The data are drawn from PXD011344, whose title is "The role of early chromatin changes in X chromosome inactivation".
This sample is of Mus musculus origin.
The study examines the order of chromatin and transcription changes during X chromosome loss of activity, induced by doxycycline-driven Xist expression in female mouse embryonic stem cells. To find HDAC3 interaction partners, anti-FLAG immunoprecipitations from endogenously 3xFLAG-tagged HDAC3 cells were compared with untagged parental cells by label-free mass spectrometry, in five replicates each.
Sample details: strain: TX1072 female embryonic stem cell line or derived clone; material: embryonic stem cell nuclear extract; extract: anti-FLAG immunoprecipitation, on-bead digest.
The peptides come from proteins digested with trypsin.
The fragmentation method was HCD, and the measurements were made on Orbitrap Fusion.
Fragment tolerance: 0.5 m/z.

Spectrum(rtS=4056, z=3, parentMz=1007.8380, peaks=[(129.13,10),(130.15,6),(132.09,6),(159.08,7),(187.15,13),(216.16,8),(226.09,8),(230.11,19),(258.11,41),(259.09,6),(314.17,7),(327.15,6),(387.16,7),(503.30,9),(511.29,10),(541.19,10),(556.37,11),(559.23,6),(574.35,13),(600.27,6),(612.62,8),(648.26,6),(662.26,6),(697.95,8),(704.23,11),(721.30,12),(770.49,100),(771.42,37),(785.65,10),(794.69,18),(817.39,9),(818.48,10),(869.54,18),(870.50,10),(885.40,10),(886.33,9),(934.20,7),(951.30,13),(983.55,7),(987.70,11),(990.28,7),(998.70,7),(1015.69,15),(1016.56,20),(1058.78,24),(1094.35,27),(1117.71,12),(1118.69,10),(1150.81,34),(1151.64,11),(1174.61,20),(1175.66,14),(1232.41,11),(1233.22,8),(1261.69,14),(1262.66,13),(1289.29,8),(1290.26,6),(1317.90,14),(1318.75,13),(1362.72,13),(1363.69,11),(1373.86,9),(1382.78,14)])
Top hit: AWEGNYLASKPDTPQTSGTFVPVANELK isolated at M+1 (0.80); else AWEGNYLASKPDTPQ(deam)TSGTFVPVANELK (0.10)
The extra dalton could be deamidation or an isotope peak.
Protein: Unconventional myosin-Id (Myo1d, Q5SYD0)
Species: Mus musculus
Observed mass: 3020.492 Da (M+1 peak)
Assignments for the first candidate:
y7	770.49
b2	258.11
y7 isotope	771.42
y22^2	1150.81
y21^2	1094.35
y20^2	1058.78
y9	1016.56
y11	1174.61
a2	230.11
y15^2	794.69
y8	869.54
y25^2	1317.90
y12	1261.69
y11 isotope	1175.66
y5	574.35
y12 isotope	1262.66
y18^2	951.30
y13	1362.72
b6	721.30
y10	1117.71
b6-NH3	704.23
y23^2	1232.41
y13 isotope	1363.69
y5-H2O	556.37
y1-H2O	129.13
y15-H2O^2	785.65
y10 isotope	1118.69
y8 isotope	870.50
b5-NH3	541.19
y4	503.30
b7-NH3	817.39
y24^2	1289.29
y9-H2O	998.70
b3	387.16
immonium W	159.08
y10^2	559.23